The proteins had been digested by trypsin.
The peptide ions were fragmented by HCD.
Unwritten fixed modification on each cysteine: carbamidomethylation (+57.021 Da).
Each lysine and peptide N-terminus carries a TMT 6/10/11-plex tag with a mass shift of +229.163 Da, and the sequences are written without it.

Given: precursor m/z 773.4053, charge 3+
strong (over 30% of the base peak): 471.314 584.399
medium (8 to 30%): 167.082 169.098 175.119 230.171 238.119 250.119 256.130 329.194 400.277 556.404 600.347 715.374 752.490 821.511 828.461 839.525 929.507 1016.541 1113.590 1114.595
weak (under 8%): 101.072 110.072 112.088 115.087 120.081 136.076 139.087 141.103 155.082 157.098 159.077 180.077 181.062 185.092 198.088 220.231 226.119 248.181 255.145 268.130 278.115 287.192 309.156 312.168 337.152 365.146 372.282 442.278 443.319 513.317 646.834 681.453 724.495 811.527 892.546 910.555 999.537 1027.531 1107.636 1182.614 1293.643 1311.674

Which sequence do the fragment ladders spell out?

Precursor record: m/z 773.4053 | charge 3+ | neutral mass 2317.194 Da.

Take water plus a proton (19.018) as the start and read the y series from the C-terminus:
y1 175.119: +156.101 = R
y3 329.194: +154.075 = a gap that fits G + P (order open)
y4 442.278: +113.084 = L/I
y5 513.317: +71.039 = A
y6 600.347: +87.030 = S
y7 715.374: +115.027 = D
y8 828.461: +113.087 = L/I
y9 929.507: +101.046 = T
y10 1016.541: +87.034 = S
y11 1113.590: +97.049 = P
Going from the last y ion to the whole peptide (MH+): 1204.61 = an unassigned stretch

With a proton (1.007) as the starting point, the b ladder from the N-terminus reads:
b1 287.192: +286.185 = G with the terminal +229.16
b2 400.277: +113.085 = L/I
b3 471.314: +71.037 = A
b4 584.399: +113.085 = L/I
b5 681.453: +97.054 = P
b6 752.490: +71.037 = A
b7 839.525: +87.035 = S
b8 910.555: +71.030 = A

The complement of y 1113.590 lies 295.06 from b 910.555: an unassigned stretch

From these steps alone: GLALPASA<gap 295.06>PSTLDSAL<gap 154.075>R. Mass does not tell L from I, so L stands for either.

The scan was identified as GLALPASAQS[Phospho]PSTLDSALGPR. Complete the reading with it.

295.06: QS[Phospho], 295.057 by calculation
154.075: GP, 154.074 by calculation
Its calculated mass is 2317.188 Da, and the precursor gives 2317.194.

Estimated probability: 99%
Matched peaks: b4 at 584.399, b3 at 471.314, y6 at 600.347, b2 at 400.277, whole tag at 230.171, y11 13C at 1114.595, PAS-H2O internal at 238.119, y7 at 715.374, y11 at 1113.590, y8 at 828.461, y3 at 329.194, y10 at 1016.541, b6 at 752.490, a4 at 556.404, b7 at 839.525, PS-H2O internal at 167.082, PA internal at 169.098, y9 at 929.507, y1 at 175.119, PAS internal at 256.130, b7-H2O at 821.511, y3-NH3 at 312.168, PS-CO internal at 157.098, y12-H3PO4 at 1182.614, immonium Q at 101.072, b8 at 910.555, PA-CO internal at 141.103, y4 at 442.278, a3 at 443.319, a2 at 372.282, b1 at 287.192, y5 at 513.317, AS internal at 159.077, PS internal at 185.092, y2-NH3 at 255.145, b8-H2O at 892.546, GP internal at 155.082, b5 at 681.453, a7 at 811.527, a6 at 724.495, immonium R-NH3 at 112.088, b10-H3PO4 at 1107.636